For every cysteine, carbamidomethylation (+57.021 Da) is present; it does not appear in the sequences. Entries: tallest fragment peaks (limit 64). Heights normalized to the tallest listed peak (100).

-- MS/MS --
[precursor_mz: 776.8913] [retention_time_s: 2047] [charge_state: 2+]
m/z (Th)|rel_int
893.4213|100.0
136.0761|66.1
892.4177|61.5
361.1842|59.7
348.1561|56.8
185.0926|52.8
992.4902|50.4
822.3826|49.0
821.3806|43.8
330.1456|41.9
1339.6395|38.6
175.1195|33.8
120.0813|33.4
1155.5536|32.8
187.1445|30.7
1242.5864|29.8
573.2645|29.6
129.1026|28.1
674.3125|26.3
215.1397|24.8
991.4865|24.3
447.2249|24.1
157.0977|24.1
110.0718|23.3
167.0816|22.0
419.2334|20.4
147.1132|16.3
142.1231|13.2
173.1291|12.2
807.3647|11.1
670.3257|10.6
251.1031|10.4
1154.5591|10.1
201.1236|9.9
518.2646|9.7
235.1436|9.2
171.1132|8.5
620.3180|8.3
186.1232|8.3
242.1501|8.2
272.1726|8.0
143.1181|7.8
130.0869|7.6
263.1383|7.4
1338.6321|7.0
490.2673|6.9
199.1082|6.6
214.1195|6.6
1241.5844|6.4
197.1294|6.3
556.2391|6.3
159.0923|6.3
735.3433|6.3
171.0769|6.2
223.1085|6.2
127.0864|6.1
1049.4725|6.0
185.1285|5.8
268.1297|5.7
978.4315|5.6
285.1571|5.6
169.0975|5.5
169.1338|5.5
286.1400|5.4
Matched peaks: y1 = 175.1195, y3 = 361.1842, y5 = 573.2645, y6 = 674.3125, y7 = 821.3806, y8 = 892.4177, y9 = 991.4865, y10 = 1154.5591, y11 = 1241.5844, y12 = 1338.6321, b2 = 215.1397, y5-NH3 = 556.2391, b2-H2O = 197.1294, a2 = 187.1445, TPS-H2O internal = 268.1297, TPS internal = 286.1400, PSY-H2O internal = 330.1456, PSY internal = 348.1561, VAFT internal = 419.2334, PSYV internal = 447.2249, PSYVA internal = 518.2646, imm(F) = 120.0813, imm(Y) = 136.0761
Peptide call: ITPSYVAFTPDGER
Confidence in the match: 0.99
Competing matches: n/a
Intensity explained: 48%
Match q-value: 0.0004
Measured neutral mass: 1551.768 Da
Stretches of unproven order: I1-T2, P10-D11, G12-E13

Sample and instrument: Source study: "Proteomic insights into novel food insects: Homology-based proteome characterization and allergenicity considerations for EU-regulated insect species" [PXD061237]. Protease used: trypsin. MS instrument: Q Exactive HF.